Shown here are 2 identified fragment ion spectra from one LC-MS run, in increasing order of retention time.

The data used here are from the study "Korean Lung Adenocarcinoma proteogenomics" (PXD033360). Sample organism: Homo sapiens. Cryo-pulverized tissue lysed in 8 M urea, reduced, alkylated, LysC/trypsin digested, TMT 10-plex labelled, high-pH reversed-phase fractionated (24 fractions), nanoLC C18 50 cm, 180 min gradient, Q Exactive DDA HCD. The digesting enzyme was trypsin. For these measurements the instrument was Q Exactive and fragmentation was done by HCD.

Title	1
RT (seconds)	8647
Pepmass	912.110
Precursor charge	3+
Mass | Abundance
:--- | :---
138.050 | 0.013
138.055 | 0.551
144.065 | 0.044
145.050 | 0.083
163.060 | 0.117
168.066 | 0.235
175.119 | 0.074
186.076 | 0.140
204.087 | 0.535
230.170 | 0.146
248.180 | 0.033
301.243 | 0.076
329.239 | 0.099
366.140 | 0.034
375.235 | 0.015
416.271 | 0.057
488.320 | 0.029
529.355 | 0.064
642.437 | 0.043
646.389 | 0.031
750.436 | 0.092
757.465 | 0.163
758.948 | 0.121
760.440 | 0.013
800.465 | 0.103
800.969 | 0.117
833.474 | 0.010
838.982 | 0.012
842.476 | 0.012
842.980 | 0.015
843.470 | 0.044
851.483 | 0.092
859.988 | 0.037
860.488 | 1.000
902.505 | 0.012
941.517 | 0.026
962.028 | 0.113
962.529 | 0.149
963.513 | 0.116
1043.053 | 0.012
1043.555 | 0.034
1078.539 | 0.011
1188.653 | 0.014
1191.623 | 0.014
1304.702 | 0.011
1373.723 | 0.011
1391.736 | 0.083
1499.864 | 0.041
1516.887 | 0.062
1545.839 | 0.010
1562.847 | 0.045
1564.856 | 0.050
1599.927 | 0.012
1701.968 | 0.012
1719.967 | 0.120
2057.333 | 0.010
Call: [TMT6plex]-VSLLDN[Glycan:HexNAc2Hex5]GTLTVR isolated at M+1
ID confidence: 90%
Bond coverage: 9 of 11
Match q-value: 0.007
Organism: Homo sapiens
Annotated peaks: oxonium HexNAc fragment 138.055, oxonium HexNAc fragment 144.065, oxonium HexNAc-2H2O 168.066, y1 175.119, oxonium HexNAc-H2O 186.076, oxonium HexNAc 204.087, whole tag 230.170, a1 301.243, b1 329.239, oxonium HexHexNAc 366.140, y3 375.235, b2 416.271, y4 488.320, b3 529.355, b4 642.437, y6 646.389, b5 757.465, Y0^2 758.948, Y1^2 860.488, Y2^2 962.028, Y2^2 isotope 962.529, Y3^2 1043.053, Y3^2 isotope 1043.555, y11 1188.653, Y0 1516.887, Y1 1719.967

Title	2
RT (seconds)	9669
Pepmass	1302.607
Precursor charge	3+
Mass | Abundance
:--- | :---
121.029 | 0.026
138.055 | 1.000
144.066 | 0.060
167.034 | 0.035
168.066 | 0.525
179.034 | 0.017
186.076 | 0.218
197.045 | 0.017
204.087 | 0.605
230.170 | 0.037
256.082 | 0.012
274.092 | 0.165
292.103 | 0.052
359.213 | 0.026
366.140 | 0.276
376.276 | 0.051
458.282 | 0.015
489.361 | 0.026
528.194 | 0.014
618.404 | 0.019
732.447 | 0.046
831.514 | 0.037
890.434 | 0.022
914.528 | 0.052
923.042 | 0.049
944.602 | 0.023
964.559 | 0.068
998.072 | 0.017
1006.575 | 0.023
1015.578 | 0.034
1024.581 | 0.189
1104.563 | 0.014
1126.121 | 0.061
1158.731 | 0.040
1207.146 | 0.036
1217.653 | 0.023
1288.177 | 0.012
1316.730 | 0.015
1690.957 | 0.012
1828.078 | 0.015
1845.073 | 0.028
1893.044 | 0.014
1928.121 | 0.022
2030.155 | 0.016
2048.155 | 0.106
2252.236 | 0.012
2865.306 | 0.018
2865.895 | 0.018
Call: [TMT6plex]-EVNDTLLVNELK[TMT6plex] with an N-glycan of about 2061 Da, composition not settled
ID confidence: 90%
Annotated peaks: oxonium HexNAc fragment 138.055, oxonium HexNAc fragment 144.066, oxonium HexNAc-2H2O 168.066, oxonium HexNAc-H2O 186.076, oxonium HexNAc 204.087, whole tag 230.170, b1 359.213, oxonium HexHexNAc 366.140, y1 376.276, b2 458.282, y2 489.361, oxonium Hex2HexNAc 528.194, y3 618.404, y4 732.447, y5 831.514, Y0^2 923.042, y6 944.602, Y1^2 1024.581, Y2^2 1126.121, y8 1158.731, Y3^2 1207.146, Y4^2 1288.177, Y0 1845.073, Y1 2048.155